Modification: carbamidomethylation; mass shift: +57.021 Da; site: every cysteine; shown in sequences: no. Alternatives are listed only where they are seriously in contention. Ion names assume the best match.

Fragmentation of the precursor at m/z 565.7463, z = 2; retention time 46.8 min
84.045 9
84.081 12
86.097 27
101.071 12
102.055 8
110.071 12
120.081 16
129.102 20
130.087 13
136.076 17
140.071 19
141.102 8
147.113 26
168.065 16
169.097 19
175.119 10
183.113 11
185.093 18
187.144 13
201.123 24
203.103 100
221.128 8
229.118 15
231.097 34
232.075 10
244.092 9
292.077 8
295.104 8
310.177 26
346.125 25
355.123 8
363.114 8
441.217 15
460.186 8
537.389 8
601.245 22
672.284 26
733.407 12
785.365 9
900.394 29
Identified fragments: 147.11 -> y1 +K | 310.18 -> y2 +Y | 441.22 -> y3 +M | 601.25 -> y4 +C | 672.28 -> y5 +A | 785.37 -> y6 +L | 900.39 -> y7 +D | 231.10 -> b2 +TE | 346.13 -> b3 +D | 129.10 -> y1-18 | 130.09 -> y1-17 | 203.10 -> a2 | 201.12 -> internal DL-28 | 229.12 -> internal DL | 232.08 -> internal AC | 292.08 -> internal CM | 363.11 -> internal ACM | 460.19 -> internal DLAC | 84.05 -> imm E-18 | 84.08 -> imm K-17 | 86.10 -> imm L/I | 102.06 -> imm E | 136.08 -> imm Y
What it could be:
#1 TEDLACMYK (prob. 99%)
Molecular formula: C47H75N11O17S2 | Precursor error: -0.3 ppm | Cleavages seen: 7 of 8 | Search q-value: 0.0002 | Neutral mass: 1129.478 Da | Order not shown by the fragments: T1-E2

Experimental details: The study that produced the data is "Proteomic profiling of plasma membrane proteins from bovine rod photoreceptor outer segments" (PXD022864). Species listed for the study: Bos taurus and Mus musculus. Recorded for this sample: material: retina serial section; section number: 5. The digest was prepared with trypsin. Spectra from Q Exactive HF, fragmentation method HCD.